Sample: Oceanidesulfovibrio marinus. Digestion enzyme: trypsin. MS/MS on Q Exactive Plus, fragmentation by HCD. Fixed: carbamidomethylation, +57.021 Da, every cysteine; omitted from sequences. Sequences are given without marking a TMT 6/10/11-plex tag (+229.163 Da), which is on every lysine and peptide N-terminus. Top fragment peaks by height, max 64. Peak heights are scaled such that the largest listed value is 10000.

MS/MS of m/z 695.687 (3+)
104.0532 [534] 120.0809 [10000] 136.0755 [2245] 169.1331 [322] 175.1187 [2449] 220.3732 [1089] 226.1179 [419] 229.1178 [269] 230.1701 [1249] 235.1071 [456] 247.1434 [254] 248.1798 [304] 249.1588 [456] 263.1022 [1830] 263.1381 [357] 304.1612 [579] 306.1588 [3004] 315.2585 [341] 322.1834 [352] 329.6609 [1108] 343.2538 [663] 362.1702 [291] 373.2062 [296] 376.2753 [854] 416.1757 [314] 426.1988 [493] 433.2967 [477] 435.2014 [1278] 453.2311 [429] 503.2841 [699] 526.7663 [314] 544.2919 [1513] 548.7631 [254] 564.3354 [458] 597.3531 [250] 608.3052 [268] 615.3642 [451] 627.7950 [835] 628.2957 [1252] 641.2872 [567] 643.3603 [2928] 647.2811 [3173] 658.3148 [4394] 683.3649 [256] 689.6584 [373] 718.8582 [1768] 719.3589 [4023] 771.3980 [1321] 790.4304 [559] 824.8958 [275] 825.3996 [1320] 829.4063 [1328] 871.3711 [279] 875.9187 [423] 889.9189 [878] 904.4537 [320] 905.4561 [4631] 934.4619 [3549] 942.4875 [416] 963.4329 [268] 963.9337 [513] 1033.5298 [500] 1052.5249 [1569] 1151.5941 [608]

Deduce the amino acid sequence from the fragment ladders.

The 3+ precursor at m/z 695.687 corresponds to a neutral mass of 2084.039 Da.

y fragments, read from the C-terminus, starting with one water and one proton (19.018):
y1 175.1187: +156.1009 = R
y2 304.1612: +129.0425 = E
y? 658.3148: +354.1536 = an unresolved gap
y? 771.3980: +113.0832 = L/I
y? 934.4619: +163.0639 = Y
y? 1033.5298: +99.0679 = V
Step from the last y ion to MH+: 1051.52 = an unresolved gap

b series | from N-terminus | start H+ (1.007):
b? 544.2919: +543.2846 = a gap that may be Q + W, after taking off the terminal +229.16 (this step gives no order)
b? 643.3603: +99.0684 = V
b? 790.4304: +147.0701 = F
b? 905.4561: +115.0257 = perhaps D
b? 1052.5249: +147.0688 = F
b? 1151.5941: +99.0692 = V

From these steps alone: [gap 543.2846]VF[gap 115.0257]FVYL[gap 354.1536]ER. L is written for L/I.

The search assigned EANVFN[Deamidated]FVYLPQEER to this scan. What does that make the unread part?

The gap of 543.2846 is [TMT6plex]-EAN, calculated 543.286.
The gap of 115.0257 is N[Deamidated], calculated 115.027.
The gap of 354.1536 is PQE, calculated 354.154.
The peptide's calculated mass is 2084.042 Da.

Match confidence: confident, 99%
Labelled peaks: y1 = 175.12, y2 = 304.16, y5 = 658.31, y5++ = 329.66, y6 = 771.40, y7 = 934.46, y8 = 1033.53, b3 = 544.29, b4 = 643.36, b5 = 790.43, b6 = 905.46, b7 = 1052.52, b8 = 1151.59, y3-NH3 = 416.18, y5-NH3 = 641.29, a4 = 615.36, internal-PQ = 226.12, internal-FN[Deamidated]-CO = 235.11, internal-VF = 247.14, internal-FN[Deamidated] = 263.10, internal-VY = 263.14, internal-VFN[Deamidated] = 362.17, immonium F = 120.08, immonium Y = 136.08, intact tag = 230.17